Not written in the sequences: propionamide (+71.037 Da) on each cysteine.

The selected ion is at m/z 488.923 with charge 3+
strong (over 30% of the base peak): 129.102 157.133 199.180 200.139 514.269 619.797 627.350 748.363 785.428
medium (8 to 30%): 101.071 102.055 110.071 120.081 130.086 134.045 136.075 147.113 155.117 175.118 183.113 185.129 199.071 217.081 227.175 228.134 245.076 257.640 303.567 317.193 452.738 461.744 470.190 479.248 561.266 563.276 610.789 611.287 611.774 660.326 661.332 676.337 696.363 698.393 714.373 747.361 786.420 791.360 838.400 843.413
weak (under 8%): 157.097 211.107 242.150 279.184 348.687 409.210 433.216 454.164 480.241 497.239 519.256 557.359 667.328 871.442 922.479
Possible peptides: {"LLNSDHSALPNQR": "99%"}
Modified residues: none | Elemental formula: C61H101N21O21 | Monoisotopic mass: 1463.7481 Da | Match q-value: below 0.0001 | Organism: Bos taurus | Measured neutral mass: 1463.747 Da | Residues whose order the peaks leave open: N3-S4, P10-Q12
Annotated peaks: 101.071 imm(Q), 110.071 imm(H), 157.133 internal AL-CO, 175.118 y1, 185.129 internal AL, 199.180 a2, 200.139 internal LN-CO, 227.175 b2, 228.134 internal LN, 257.640 y4++, 452.738 y8-H2O++, 454.164 internal NSDH, 461.744 y8++, 497.239 y4-NH3, 514.269 y4, 519.256 y9++, 610.789 y11-H2O++, 611.287 y11-NH3++, 619.797 y11++, 627.350 y5, 667.328 y12-H2O++, 676.337 y12++, 698.393 y6, 785.428 y7, 838.400 b8, 922.479 y8

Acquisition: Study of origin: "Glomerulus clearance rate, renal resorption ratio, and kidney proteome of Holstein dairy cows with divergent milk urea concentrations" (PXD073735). Species of origin: Bos taurus. Sample details: strain: German Holstein; material: kidney cortex and medulla; medium: total mixed ration, 15% crude protein. Enzymatic digestion was performed using trypsin. The spectra were recorded on Q Exactive HF.